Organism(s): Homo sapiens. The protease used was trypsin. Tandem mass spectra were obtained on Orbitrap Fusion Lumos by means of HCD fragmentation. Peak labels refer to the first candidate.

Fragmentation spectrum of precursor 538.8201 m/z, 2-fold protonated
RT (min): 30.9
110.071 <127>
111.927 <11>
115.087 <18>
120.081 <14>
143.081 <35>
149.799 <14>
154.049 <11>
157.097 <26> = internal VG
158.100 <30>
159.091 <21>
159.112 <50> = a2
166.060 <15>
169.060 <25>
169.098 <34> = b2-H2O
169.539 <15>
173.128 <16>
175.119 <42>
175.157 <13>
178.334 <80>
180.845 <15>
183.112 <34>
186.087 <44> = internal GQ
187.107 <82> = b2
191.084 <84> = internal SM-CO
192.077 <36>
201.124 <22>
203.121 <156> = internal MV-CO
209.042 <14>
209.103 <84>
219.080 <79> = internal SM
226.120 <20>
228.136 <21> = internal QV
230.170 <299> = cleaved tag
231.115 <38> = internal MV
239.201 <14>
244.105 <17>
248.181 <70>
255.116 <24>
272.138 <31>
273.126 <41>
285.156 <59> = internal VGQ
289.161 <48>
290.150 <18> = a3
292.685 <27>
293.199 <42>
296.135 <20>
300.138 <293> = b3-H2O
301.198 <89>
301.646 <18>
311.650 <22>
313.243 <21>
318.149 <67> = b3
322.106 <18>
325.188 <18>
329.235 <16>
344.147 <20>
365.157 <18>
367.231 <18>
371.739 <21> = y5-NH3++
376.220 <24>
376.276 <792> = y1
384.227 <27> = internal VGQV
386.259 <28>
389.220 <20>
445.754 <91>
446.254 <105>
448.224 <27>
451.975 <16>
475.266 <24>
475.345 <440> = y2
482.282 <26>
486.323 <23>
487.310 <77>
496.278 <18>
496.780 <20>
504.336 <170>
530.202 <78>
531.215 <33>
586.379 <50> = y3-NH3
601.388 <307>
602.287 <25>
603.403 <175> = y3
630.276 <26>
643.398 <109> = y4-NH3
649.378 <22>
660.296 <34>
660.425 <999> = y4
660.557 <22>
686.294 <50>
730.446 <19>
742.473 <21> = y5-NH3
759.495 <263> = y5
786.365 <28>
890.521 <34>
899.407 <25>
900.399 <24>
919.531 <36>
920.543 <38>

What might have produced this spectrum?
#1 VSMVGQVK[TMT6plex] - confident